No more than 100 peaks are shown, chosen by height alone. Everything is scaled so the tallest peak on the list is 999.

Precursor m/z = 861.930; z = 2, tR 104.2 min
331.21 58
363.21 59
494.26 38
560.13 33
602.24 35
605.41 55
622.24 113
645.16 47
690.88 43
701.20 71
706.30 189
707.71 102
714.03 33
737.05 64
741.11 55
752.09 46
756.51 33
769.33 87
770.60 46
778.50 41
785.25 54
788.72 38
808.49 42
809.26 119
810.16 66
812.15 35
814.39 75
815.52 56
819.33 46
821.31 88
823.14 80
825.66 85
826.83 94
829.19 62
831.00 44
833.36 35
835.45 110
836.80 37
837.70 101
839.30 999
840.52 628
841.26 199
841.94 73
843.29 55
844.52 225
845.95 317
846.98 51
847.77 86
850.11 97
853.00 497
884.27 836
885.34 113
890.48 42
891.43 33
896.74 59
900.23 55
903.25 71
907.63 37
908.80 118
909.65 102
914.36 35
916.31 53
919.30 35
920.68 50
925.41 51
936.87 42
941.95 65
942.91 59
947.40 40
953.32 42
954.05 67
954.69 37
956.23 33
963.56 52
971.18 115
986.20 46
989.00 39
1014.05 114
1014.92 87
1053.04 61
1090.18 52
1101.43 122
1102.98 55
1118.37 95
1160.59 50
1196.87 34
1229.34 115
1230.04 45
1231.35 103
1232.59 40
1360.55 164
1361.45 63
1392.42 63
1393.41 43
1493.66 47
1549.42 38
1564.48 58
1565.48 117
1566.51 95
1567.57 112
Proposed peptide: [TMT6plex]-TYQFDSFLESTR
P(correct): 0.99
Mods: a TMT 6/10/11-plex tag on the N-terminus
Molecular formula: C75[13C]4H116N17[15N]O25
Calculated monoisotopic mass: 1721.8464 Da
Explained intensity: 38%
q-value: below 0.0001
From protein: Adhesion G protein-coupled receptor B1 (Adgrb1, Q3UHD1)
Residues: 101-112
Ion assignments:
  363.21 y3
  839.30 y7
  1101.43 y9
  1229.34 y10
  1392.42 y11
  331.21 b1
  494.26 b2
  622.24 b3
  769.33 b4
  884.27 b5
  1118.37 b7
  1231.35 b8
  1360.55 b9
  821.31 y7-H2O
  953.32 b6-H2O
  853.00 precursor-H2O²⁺
  885.34 b5 M+1
  1361.45 b9 M+1
  1393.41 y11 M+1

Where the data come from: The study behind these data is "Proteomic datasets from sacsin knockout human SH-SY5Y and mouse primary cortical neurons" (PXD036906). The specimen is from Mus musculus. Proteolytic enzyme: trypsin. Dissociation method: CID. Fragment tolerance: 0.5 m/z.